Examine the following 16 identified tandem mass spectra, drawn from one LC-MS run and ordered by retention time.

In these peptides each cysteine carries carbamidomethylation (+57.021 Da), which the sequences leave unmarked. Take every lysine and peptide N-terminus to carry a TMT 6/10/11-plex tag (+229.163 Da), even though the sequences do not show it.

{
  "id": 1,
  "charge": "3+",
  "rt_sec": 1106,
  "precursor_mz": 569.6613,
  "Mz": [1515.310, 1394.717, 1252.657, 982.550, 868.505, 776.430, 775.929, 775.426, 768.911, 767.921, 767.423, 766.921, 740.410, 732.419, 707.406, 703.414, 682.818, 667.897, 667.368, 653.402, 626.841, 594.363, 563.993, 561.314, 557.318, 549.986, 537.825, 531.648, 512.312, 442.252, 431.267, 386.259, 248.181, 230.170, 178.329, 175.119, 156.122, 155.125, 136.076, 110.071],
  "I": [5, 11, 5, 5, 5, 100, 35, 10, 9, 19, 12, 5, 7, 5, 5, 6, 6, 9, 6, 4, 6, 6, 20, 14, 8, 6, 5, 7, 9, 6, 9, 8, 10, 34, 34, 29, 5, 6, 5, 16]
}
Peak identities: y1 = 175.12 | y5++ = 431.27 | y7++ = 557.32 | b3 = 594.36 | b9++ = 766.92 | p-NH3+++ = 563.99 | H immonium = 110.07 | tag ion = 230.17
Plausible peptides:
1. VQHHDKEISR, probability 85%
Precursor mass error: -0.5 ppm
Protein: Syntabulin (SYBU, Q9NX95)
Stretches of unproven order: V1-H3, H4-D5, K6-S9

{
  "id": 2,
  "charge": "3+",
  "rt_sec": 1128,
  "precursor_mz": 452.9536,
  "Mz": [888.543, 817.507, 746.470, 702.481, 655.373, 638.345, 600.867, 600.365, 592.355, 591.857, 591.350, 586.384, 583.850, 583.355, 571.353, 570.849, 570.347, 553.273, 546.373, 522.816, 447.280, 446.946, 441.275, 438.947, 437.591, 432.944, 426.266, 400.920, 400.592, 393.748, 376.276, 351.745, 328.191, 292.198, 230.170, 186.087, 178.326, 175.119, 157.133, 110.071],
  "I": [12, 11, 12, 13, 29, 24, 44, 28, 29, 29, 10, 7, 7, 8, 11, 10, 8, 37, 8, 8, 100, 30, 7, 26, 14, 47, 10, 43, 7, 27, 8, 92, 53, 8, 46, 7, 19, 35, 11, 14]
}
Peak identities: y1 = 175.12 | y4 = 702.48 | y4++ = 351.75 | y5 = 817.51 | b4 = 655.37 | b4++ = 328.19 | y3-NH3 = 586.38 | b2-NH3 = 426.27 | b4-NH3 = 638.35 | b7-NH3++ = 583.36 | p-H2O+++ = 446.95 | p-NH3+++ = 447.28 | tag ion = 230.17
Plausible peptides:
1. GRPDVAKR, probability 90%
Precursor mass error: -1.0 ppm
Protein: Breast cancer anti-estrogen resistance protein 3 (BCAR3, O75815)
Stretches of unproven order: G1-P3, V5-K7

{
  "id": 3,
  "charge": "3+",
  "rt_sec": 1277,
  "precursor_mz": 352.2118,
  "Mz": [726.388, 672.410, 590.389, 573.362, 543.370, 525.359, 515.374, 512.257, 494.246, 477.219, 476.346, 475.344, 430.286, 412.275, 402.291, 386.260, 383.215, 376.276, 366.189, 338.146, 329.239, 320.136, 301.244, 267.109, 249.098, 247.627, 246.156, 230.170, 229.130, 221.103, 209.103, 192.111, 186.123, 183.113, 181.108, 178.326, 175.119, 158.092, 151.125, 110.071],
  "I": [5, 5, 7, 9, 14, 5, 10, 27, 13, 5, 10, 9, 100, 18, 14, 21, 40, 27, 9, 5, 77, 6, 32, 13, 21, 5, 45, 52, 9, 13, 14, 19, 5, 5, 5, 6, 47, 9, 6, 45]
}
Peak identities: y1 = 175.12 | y2 = 246.16 | y3 = 383.22 | y3++ = 192.11 | y4 = 512.26 | y6 = 726.39 | b1 = 329.24 | b2 = 430.29 | b3 = 543.37 | b4 = 672.41 | y1-NH3 = 158.09 | y2-NH3 = 229.13 | y3-NH3 = 366.19 | y4-H2O = 494.25 | y4-H2O++ = 247.63 | b2-H2O = 412.28 | b3-H2O = 525.36 | a1 = 301.24 | a2 = 402.29 | a3 = 515.37 | internal HA-CO = 181.11 | internal HA = 209.10 | internal EH-H2O = 249.10 | internal EH = 267.11 | internal EHA-H2O = 320.14 | internal EHA = 338.15 | H immonium = 110.07 | tag ion = 230.17
Plausible peptides:
1. VTIEHAR, probability 99%
Precursor mass error: +0.2 ppm
Protein: Serine/arginine-rich splicing factor 5 (SRSF5, Q13243)
Stretches of unproven order: none

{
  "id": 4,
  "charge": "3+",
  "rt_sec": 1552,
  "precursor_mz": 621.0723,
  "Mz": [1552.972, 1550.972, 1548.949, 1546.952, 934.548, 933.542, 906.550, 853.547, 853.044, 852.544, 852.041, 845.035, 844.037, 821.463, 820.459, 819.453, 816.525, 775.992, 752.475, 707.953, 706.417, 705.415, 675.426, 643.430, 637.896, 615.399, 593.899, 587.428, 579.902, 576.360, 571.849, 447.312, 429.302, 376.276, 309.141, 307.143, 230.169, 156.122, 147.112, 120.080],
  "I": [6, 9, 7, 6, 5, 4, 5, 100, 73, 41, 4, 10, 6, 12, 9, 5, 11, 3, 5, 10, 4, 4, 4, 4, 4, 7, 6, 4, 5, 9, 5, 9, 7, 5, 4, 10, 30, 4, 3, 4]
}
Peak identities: y1 = 376.28 | y2 = 447.31 | y3 = 576.36 | y4 = 675.43 | y7++ = 637.90 | b1 = 587.43 | b4++ = 593.90 | b5++ = 643.43 | b6++ = 707.95 | y2-H2O = 429.30 | p-NH3+++ = 615.40 | tag ion = 230.17
Plausible peptides:
1. KQNKVEAK, probability 90%
Precursor mass error: -0.9 ppm
Protein: Lupus La protein (SSB, P05455)
Stretches of unproven order: Q2-K4

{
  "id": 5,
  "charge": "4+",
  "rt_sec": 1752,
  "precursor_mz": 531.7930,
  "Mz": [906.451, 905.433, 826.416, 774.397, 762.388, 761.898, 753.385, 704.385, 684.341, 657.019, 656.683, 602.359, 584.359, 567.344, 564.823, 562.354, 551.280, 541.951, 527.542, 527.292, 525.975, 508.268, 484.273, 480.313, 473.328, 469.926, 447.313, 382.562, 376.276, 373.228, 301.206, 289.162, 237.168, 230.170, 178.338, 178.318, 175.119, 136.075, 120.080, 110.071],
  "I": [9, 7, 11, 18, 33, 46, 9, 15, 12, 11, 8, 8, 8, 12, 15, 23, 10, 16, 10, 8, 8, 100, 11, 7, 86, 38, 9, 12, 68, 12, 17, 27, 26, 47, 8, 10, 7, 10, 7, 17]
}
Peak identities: y1 = 376.28 | y2 = 473.33 | y2++ = 237.17 | b6+++ = 382.56 | b8++ = 704.39 | b8+++ = 469.93 | b9++ = 761.90 | b9+++ = 508.27 | b10++ = 826.42 | b10+++ = 551.28 | y3-H2O = 584.36 | b6-NH3++ = 564.82 | b9-NH3++ = 753.39 | p-H2O++++ = 527.29 | p-NH3++++ = 527.54 | F immonium = 120.08 | tag ion = 230.17
Plausible peptides:
1. GRKESEFDDEPK, probability 90%
Precursor mass error: -1.8 ppm
Protein: Thyroid hormone receptor-associated protein 3 (THRAP3, Q9Y2W1)
Stretches of unproven order: G1-E6, F7-D8

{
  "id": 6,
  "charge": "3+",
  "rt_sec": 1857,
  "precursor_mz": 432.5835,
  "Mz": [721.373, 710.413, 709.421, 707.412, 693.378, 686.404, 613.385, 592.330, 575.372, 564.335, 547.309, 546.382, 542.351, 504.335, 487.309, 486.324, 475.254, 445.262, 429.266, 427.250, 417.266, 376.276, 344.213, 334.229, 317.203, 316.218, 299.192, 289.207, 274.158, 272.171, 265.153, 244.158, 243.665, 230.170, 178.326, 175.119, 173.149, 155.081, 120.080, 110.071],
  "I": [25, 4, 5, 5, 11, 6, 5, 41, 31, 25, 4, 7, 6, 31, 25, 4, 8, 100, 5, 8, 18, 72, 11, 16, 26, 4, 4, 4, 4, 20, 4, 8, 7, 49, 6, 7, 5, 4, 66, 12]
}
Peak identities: y1 = 376.28 | y2 = 504.34 | y3 = 575.37 | b1 = 317.20 | b2 = 445.26 | b3 = 592.33 | b4 = 721.37 | y2-H2O = 486.32 | y2-NH3 = 487.31 | y2-NH3++ = 244.16 | y4-H2O = 686.40 | b2-H2O = 427.25 | a1 = 289.21 | a2 = 417.27 | a3 = 564.34 | a4 = 693.38 | F immonium = 120.08 | tag ion = 230.17
Plausible peptides:
1. SQFEAQK, probability 99%
Precursor mass error: -0.0 ppm
Protein: Isocitrate dehydrogenase [NADP] cytoplasmic (IDH1, O75874)
Stretches of unproven order: none

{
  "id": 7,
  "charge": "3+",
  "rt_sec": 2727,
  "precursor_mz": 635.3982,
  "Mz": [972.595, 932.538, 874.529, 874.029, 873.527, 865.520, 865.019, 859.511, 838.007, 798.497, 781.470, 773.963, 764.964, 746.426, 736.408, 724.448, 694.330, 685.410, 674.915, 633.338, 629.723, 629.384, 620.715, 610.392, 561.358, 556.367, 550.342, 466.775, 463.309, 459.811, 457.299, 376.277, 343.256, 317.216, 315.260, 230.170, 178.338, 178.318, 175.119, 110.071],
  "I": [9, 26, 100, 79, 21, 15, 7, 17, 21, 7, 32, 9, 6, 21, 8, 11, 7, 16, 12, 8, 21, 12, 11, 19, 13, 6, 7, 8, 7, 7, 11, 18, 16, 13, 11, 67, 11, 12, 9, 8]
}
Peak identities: y1 = 376.28 | y3 = 561.36 | y4++ = 459.81 | y7++ = 610.39 | y8++ = 674.92 | y9++ = 724.45 | y10++ = 781.47 | b1 = 343.26 | b2 = 457.30 | b3 = 556.37 | b4 = 685.41 | b5 = 798.50 | b10++ = 764.96 | a1 = 315.26 | p-NH3+++ = 629.72 | tag ion = 230.17
Plausible peptides:
1. INVELSTKGQK, probability 99%
Precursor mass error: +0.9 ppm
Protein: RNA-binding protein 14 (RBM14, Q96PK6)
Stretches of unproven order: S6-T7, G9-Q10

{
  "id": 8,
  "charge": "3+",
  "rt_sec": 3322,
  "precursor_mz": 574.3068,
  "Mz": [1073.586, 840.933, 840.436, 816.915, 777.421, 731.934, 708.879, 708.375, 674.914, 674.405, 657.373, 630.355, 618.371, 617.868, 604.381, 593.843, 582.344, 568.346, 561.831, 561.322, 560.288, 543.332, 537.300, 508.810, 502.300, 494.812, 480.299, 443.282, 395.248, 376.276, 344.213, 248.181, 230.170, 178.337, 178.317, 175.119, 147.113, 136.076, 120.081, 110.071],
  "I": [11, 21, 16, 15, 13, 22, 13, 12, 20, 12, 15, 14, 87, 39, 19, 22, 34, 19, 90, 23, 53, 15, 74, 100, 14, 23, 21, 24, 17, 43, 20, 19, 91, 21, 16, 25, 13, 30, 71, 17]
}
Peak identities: y1 = 175.12 | y4 = 502.30 | y5 = 630.36 | y6 = 777.42 | b3 = 543.33 | b4 = 657.37 | F immonium = 120.08 | tag ion = 230.17
Plausible peptides:
1. LAENTGEFQEVVR, probability 90%
Precursor mass error: -0.5 ppm
Protein: Protein mono-ADP-ribosyltransferase PARP10 (PARP10, Q53GL7)
Stretches of unproven order: L1-E3, T5-E7, E10-V12

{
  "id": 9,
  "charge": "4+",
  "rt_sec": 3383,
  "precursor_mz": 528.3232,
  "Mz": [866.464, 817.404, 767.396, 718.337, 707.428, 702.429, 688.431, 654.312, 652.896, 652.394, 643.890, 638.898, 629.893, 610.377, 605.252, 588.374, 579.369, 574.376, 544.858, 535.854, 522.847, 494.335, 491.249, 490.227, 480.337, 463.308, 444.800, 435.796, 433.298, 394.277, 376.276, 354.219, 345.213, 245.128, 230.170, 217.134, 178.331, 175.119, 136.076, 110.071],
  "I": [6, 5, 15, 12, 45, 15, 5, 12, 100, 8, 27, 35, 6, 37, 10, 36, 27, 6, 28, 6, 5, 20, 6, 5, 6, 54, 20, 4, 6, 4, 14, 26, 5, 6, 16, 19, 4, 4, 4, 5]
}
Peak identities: y1 = 376.28 | y2 = 463.31 | y3 = 610.38 | y4 = 707.43 | y4++ = 354.22 | b3++ = 394.28 | b4++ = 444.80 | b5++ = 494.34 | b6++ = 544.86 | b7++ = 588.37 | b8++ = 652.90 | b9++ = 702.43 | y4-H2O++ = 345.21 | b4-H2O++ = 435.80 | b6-H2O++ = 535.85 | b7-H2O++ = 579.37 | b8-H2O++ = 643.89 | internal PF-CO = 217.13 | internal PF = 245.13 | tag ion = 230.17
Plausible peptides:
1. SKITVTSEVPFSK, probability 99%
Precursor mass error: -0.8 ppm
Protein: Large ribosomal subunit protein eL22 (RPL22, P35268)
Stretches of unproven order: S1-I3
Further peaks fit a co-eluting peptide: CTYLVLDEADR, 3+, precursor 528.60. Ions: y1 = 175.12 | y4 = 490.23 | b2 = 491.25 | y5 = 605.25 | b3 = 654.31 | y6 = 718.34 | b4 = 767.40 | y7 = 817.40 | b5 = 866.46

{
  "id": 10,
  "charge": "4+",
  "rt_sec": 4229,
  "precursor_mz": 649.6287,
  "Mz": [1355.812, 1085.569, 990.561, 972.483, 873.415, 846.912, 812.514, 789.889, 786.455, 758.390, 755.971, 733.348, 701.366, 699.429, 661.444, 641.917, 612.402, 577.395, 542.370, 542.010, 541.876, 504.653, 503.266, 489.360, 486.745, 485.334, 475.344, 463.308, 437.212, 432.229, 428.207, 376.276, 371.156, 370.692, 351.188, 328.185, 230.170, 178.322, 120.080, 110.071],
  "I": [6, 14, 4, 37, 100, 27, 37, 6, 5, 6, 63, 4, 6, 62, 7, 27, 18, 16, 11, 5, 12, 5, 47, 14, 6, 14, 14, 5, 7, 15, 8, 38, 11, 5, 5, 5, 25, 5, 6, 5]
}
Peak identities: y1 = 376.28 | y2 = 475.34 | y3 = 612.40 | y4++ = 485.33 | y5++ = 541.88 | y6++ = 577.40 | y7++ = 641.92 | y8++ = 699.43 | y9++ = 755.97 | y10++ = 812.51 | y10+++ = 542.01 | b2 = 432.23 | b3 = 503.27 | b5 = 701.37 | b6 = 758.39 | b7 = 873.42 | b8 = 972.48 | b9 = 1085.57 | internal DVL = 328.19 | internal PTGD = 371.16 | H immonium = 110.07 | tag ion = 230.17
Plausible peptides:
1. SDAPTGDVLLDEALKHVK, probability 99%
Precursor mass error: -1.2 ppm
Protein: Golgi phosphoprotein 3 (GOLPH3, Q9H4A6)
Stretches of unproven order: S1-D2, P4-T5

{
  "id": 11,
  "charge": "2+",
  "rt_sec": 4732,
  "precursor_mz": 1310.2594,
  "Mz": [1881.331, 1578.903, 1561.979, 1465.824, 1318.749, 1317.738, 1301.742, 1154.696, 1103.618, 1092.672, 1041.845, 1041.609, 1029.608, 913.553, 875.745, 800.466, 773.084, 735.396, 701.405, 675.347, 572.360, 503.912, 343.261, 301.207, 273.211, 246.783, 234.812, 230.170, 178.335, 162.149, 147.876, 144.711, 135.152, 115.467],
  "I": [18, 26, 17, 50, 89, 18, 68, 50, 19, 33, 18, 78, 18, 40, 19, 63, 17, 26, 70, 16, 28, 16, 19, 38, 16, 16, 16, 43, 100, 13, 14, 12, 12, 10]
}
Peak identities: y5 = 735.40 | y6 = 1092.67 | y8 = 1318.75 | y9 = 1465.82 | y10 = 1578.90 | y16++ = 1103.62 | b1 = 301.21 | b4 = 572.36 | b5 = 701.41 | b6 = 800.47 | b7 = 913.55 | b8 = 1041.61 | b9 = 1154.70 | a1 = 273.21 | tag ion = 230.17
Plausible peptides:
1. ALGTEVIQLFPEKGNMGK, probability 99%
Precursor mass error: -1.2 ppm
Protein: Apoptosis-inducing factor 1, mitochondrial (AIFM1, O95831)
Stretches of unproven order: G3-T4, P11-E12, G14-K18

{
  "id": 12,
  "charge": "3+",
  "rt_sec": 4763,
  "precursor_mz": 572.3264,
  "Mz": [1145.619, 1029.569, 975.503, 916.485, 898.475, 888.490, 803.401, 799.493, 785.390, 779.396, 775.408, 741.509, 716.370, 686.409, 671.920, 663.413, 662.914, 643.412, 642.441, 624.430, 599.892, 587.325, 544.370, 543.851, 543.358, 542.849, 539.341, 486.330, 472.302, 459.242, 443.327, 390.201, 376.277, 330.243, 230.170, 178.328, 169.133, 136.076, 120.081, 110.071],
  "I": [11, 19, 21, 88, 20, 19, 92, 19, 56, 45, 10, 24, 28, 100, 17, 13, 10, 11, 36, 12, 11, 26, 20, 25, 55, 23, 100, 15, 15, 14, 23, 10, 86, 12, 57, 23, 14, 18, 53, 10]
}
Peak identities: y1 = 376.28 | y2 = 539.34 | y3 = 686.41 | y4 = 799.49 | b2 = 472.30 | b3 = 587.33 | b4 = 716.37 | b5 = 803.40 | b6 = 916.49 | b7 = 1029.57 | b5-H2O = 785.39 | b6-H2O = 898.48 | a5 = 775.41 | a6 = 888.49 | F immonium = 120.08 | Y immonium = 136.08 | tag ion = 230.17
Plausible peptides:
1. EIDESLIFYK, probability 99%
Precursor mass error: -1.2 ppm
Protein: Mesothelin (MSLN, Q13421)
Stretches of unproven order: E1-I2

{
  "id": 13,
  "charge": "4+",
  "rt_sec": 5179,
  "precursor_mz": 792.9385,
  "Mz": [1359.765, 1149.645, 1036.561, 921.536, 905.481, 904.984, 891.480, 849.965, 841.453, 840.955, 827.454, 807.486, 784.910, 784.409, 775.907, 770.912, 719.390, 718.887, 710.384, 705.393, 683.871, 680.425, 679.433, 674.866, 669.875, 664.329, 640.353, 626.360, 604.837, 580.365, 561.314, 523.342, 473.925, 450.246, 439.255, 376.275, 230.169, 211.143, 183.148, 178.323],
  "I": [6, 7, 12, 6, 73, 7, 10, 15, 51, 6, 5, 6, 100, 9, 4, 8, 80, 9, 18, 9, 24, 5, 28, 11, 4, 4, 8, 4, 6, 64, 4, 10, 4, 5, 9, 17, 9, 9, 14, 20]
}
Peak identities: y1 = 376.28 | y2 = 523.34 | y3 = 580.37 | y4 = 679.43 | y5 = 807.49 | y6 = 921.54 | y7 = 1036.56 | y8 = 1149.65 | b8++ = 604.84 | b9++ = 640.35 | b10++ = 683.87 | b11++ = 719.39 | b12++ = 784.91 | b13++ = 841.45 | b14++ = 905.48 | b10-H2O++ = 674.87 | b11-H2O++ = 710.38 | b12-H2O++ = 775.91 | internal PL-CO = 183.15 | internal PL = 211.14 | internal PLLD = 439.26 | tag ion = 230.17
Plausible peptides:
1. DSFKAGGSASAMLQPLLDNQVGFK, probability 99%
Precursor mass error: -0.3 ppm
Protein: Proteasome subunit beta type-1 (PSMB1, P20618)
Stretches of unproven order: D1-S8, P15-L16

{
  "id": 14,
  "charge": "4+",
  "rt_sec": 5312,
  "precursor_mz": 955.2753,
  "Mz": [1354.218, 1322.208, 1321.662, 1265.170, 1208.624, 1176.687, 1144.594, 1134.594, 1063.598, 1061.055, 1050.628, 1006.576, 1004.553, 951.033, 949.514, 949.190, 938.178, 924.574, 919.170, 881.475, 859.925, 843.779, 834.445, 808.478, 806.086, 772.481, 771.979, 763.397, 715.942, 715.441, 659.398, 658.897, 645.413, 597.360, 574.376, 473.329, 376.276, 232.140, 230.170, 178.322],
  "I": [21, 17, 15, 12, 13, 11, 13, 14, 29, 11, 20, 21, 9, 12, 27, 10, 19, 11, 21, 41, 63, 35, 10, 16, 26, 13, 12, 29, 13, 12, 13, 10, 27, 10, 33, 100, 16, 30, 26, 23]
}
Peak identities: y1 = 376.28 | y2 = 473.33 | y3 = 574.38 | y4 = 645.41 | y5 = 808.48 | y7 = 1006.58 | y8 = 1063.60 | y9 = 1176.69 | y15++ = 1050.63 | b12++ = 859.93 | b15++ = 1144.59 | b15+++ = 763.40 | b16++ = 1208.62 | b16+++ = 806.09 | b17++ = 1265.17 | b17+++ = 843.78 | b18+++ = 881.48 | b19+++ = 919.17 | b20+++ = 938.18 | b4-H2O = 715.44 | internal PKDQLL = 924.57 | tag ion = 230.17
Plausible peptides:
1. AYLRDFMYVSQDPKDQLLLGPTYATPK, probability 90%
Precursor mass error: -0.3 ppm
Protein: Trifunctional enzyme subunit beta, mitochondrial (HADHB, P55084)
Stretches of unproven order: A1-D12, P13-D15, P21-T22

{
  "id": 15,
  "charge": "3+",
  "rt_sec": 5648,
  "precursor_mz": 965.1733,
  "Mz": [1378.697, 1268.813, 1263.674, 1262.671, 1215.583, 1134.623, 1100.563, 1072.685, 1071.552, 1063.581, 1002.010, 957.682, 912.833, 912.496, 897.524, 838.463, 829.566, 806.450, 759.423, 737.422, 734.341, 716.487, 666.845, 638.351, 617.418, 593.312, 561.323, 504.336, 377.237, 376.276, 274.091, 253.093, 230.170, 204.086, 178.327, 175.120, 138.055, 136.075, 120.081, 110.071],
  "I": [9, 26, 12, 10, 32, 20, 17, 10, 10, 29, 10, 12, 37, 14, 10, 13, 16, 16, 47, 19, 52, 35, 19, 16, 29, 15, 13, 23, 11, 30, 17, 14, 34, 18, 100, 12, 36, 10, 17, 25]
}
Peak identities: y1 = 175.12 | y7 = 806.45 | y10 = 1063.58 | y11 = 1134.62 | y13 = 1262.67 | b1 = 377.24 | b3 = 561.32 | b5 = 759.42 | b8 = 1071.55 | b6-H2O = 838.46 | F immonium = 120.08 | Y immonium = 136.08 | tag ion = 230.17 | y13 isotope = 1263.67
Plausible peptides:
1. FPSPTPTNNFALDGAAGTVYLAAVNR, probability 90%
Precursor mass error: +0.3 ppm
Protein: Plexin-D1 (PLXND1, Q9Y4D7)
Stretches of unproven order: P2-S3, P4-T5, P6-N8, N9-D13, G14-A15, G17-V19, Y20-N25

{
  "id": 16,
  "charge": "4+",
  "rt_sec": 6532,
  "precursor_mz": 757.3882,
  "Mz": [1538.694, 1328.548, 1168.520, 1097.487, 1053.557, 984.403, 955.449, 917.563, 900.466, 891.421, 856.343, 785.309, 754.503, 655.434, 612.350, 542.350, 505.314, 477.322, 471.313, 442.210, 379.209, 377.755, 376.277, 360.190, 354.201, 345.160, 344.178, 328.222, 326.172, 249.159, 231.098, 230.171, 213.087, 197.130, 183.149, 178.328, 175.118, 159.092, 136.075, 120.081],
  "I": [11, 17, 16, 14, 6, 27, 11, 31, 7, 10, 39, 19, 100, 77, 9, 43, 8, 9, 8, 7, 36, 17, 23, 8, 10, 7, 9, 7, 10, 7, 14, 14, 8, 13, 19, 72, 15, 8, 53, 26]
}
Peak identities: y1 = 175.12 | y3 = 379.21 | y6 = 785.31 | y7 = 856.34 | y8 = 984.40 | y9 = 1097.49 | y10 = 1168.52 | y11 = 1328.55 | y13 = 1538.69 | b3 = 471.31 | b4 = 542.35 | b5 = 655.43 | b6 = 754.50 | b7 = 917.56 | internal DP = 213.09 | internal TE = 231.10 | internal IDP = 326.17 | internal ICA = 345.16 | internal PICA = 442.21 | F immonium = 120.08 | Y immonium = 136.08 | tag ion = 230.17
Plausible peptides:
1. ALGAIVYITEIDPICALQACMDGFR, probability 99%
Precursor mass error: -1.4 ppm
Protein: S-adenosylhomocysteine hydrolase-like protein 1 (AHCYL1, O43865)
Stretches of unproven order: A1-G3, I8-D12, P13-I14, C20-D22, G23-F24

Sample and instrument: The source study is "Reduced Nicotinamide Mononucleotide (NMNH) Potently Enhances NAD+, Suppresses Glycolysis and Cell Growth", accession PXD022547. The sample analysed here came from Homo sapiens. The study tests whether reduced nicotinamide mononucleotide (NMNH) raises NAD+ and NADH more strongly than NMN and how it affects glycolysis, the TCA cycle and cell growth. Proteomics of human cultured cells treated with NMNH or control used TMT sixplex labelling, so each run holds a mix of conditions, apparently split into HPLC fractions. Digestion: trypsin. Data were collected with HCD fragmentation on Orbitrap Fusion Lumos.